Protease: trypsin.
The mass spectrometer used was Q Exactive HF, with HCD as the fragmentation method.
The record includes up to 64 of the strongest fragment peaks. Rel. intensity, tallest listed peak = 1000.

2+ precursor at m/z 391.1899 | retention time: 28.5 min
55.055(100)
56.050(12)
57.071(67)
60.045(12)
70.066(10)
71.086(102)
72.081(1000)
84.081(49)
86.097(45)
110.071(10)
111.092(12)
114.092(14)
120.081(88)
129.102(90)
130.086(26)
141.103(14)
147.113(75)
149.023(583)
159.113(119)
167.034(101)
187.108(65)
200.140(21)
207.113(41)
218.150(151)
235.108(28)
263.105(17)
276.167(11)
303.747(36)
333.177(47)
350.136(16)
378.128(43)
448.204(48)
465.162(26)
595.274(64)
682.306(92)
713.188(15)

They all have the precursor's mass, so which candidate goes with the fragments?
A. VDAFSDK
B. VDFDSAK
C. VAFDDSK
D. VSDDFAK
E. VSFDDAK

Chosen: E (VSFDDAK).

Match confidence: 99%
Ions assigned:
60.045,Imm-S
72.081,Imm-V
84.081,Imm-K-NH3
120.081,Imm-F
129.102,y_1-H2O
130.086,y_1-NH3
147.113,y_1
159.113,a_2
187.108,b_2
200.140,y_2-H2O
207.113,internal-SF-CO
218.150,y_2
235.108,internal-SF
263.105,internal-FD
333.177,y_3
350.136,internal-SFD
378.128,internal-FDD
448.204,y_4
465.162,internal-SFDD
595.274,y_5
682.306,y_6